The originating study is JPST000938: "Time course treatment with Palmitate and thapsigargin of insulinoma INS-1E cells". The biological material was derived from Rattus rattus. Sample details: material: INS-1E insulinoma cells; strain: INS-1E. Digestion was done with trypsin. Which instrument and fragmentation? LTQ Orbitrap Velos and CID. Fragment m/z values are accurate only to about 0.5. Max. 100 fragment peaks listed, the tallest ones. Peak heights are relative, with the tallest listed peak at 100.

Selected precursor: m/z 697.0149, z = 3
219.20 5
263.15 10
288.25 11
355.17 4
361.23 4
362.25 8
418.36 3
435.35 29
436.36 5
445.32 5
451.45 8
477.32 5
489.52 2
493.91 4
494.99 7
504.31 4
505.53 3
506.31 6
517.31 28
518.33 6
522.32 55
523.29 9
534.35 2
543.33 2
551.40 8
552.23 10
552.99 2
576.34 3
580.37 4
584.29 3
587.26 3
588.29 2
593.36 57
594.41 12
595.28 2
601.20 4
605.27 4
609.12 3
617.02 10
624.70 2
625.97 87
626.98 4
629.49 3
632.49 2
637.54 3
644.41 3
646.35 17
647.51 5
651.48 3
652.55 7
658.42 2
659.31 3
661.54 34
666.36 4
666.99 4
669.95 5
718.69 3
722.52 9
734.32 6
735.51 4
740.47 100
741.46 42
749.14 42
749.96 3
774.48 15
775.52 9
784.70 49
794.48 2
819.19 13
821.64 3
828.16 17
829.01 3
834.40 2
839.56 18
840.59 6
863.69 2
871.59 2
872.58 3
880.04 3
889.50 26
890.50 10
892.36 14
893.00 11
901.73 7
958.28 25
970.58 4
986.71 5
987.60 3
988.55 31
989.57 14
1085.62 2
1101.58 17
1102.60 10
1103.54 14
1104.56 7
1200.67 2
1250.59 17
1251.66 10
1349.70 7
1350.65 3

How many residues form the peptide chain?
A total of 16 residues.

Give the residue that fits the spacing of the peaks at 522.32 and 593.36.
The step is 71.04; alanine (A) has residue mass 71.04 and matches it.

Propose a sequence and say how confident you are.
{"(+304.21)-STIQRSTETGMAAEM(+15.99)R": "probable, 95%"}

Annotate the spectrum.
y4+ at 522.32, y5+ +A at 593.36, y9++ at 506.31, b4+ at 734.32, b11++ at 749.14, b12++ +A at 784.70, b15++ +AEM(+15.99) at 958.28, y4-H2O+ at 504.31, b5-H2O+ at 872.58, b9-NH3++ or b9-H2O++ at 646.35, y4+ iso1 at 523.29, y5+ iso1 at 594.41

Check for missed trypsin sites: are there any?
1 missed: after R5.

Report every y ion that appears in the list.
y4, y5 and y9.

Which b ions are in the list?
b4, b11, b12 and b15.

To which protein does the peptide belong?
Regulating synaptic membrane exocytosis protein 1 (Rims1, Q9JIR4, Rattus norvegicus), residues 1387 to 1402.